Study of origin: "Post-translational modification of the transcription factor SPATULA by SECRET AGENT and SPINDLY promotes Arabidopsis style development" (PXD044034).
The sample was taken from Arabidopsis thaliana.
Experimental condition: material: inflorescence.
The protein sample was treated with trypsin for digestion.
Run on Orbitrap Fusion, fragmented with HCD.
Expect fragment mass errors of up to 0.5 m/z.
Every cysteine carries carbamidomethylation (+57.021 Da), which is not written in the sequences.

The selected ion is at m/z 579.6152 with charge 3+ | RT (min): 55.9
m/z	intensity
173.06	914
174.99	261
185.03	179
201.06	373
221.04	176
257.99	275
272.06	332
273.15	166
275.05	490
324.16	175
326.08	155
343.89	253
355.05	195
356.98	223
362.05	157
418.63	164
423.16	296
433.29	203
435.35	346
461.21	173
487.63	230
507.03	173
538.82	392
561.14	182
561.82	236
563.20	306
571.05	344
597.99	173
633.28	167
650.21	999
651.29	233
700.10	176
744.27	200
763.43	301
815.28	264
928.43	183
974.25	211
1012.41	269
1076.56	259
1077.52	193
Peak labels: y1+ at 174.99; b2+ at 275.05; b8++ at 423.16; y3+ at 435.35; b9++ at 487.63; y9-H2O++ at 538.82; y4+ at 563.20; y5-NH3+ at 633.28; y5+ at 650.21; y5+ M+1 at 651.29; y6+ at 763.43; b9+ at 974.25
Assignment: HHPPSSSDEISQFLR
Posterior probability: 99%
Next best: nothing close
PTMs: none | Calculated mass: 1735.8278 Da | Precursor error: -2.3 ppm | Matched intensity: 38% | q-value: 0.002 | Peptide ends: one end was not made by the enzyme